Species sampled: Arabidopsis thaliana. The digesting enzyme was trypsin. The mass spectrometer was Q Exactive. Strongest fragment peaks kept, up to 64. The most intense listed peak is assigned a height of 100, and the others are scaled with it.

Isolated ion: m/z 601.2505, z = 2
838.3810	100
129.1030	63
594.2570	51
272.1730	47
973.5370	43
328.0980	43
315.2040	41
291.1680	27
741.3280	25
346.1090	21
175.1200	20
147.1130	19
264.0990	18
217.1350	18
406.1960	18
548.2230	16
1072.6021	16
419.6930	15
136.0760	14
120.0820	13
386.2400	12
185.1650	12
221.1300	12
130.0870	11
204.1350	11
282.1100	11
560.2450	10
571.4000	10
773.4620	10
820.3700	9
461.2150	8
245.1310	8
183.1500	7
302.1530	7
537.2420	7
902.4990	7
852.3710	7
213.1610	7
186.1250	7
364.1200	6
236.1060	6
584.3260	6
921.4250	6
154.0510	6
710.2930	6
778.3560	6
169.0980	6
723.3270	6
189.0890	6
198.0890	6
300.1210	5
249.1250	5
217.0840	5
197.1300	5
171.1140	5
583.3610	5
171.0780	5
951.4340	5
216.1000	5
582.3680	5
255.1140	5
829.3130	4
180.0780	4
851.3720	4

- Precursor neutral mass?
  The value is 1200.486 Da, the product of (m/z − 1.00728) and 2.

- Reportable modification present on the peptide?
  Yes; oxidation on M3.

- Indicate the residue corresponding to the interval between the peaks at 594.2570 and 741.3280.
  The residue mass of phenylalanine (F) is 147.0684, which matches the gap of 147.0710.

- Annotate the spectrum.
  120.0820 imm F; 129.1030 y1-H2O; 130.0870 y1-NH3; 147.1130 y1; 186.1250 y2-H2O; 189.0890 a2; 204.1350 y2; 217.0840 b2; 291.1680 y3; 300.1210 b3-CH4SO; 302.1530 internal PFG; 346.1090 b3-H2O; 364.1200 b3; 406.1960 y4; 419.6930 y8²⁺; 537.2420 y5; 548.2230 internal PFGMD; 594.2570 y6; 723.3270 y7-H2O; 741.3280 y7; 820.3700 y8-H2O; 838.3810 y8; 921.4250 y9-CH4SO

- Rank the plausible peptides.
  ESM[Oxidation]PFGMDSGK - 99%

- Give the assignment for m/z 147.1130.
  The ion y1 gives the peak at m/z 147.1130; it corresponds to the last residue (K), charge 1+.

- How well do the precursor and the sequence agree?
  Theoretical m/z 601.2468; mass error +6.1 ppm.

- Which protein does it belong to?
  Jacalin-related lectin 22 (JAL22, O80950), residues 412 to 422; number of other genes with the same peptide: 3.

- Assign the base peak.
  m/z: 838.3810 | Ion: y8 | Description: the last 8 residues (PFGMDSGK), charge 1+